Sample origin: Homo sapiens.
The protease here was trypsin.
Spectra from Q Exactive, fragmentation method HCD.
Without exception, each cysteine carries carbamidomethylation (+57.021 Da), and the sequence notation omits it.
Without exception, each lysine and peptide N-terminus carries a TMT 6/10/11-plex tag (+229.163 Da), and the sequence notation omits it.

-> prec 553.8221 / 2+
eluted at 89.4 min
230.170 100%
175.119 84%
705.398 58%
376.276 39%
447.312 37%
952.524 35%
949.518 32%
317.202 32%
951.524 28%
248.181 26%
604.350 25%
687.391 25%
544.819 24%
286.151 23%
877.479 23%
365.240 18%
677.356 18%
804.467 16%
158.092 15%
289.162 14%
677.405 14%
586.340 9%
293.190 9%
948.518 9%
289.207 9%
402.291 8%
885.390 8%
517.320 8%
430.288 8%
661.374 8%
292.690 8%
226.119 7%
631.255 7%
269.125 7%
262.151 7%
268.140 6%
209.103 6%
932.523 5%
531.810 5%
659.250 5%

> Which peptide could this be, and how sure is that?
- SISSTVQR (near certain, 99%)

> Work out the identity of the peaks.
158.09	y1-NH3
175.12	y1
230.17	tag ion
286.15	y2-NH3
289.21	a1
317.20	b1
402.29	a2
430.29	b2
517.32	b3
544.82	parent-H2O++
586.34	b4-H2O
604.35	b4
677.36	y6
677.41	a5
687.39	b5-H2O
705.40	b5
804.47	b6
932.52	b7

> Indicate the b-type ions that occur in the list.
b1, b2, b3, b4, b5, b6 and b7.

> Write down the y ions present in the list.
y1 and y6.

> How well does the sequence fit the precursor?
The calculated value is m/z 553.8220, and the resulting error is +0.2 ppm.

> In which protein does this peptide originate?
Inactive rhomboid protein 2 (RHBDF2, Q6PJF5), residues 385 to 392.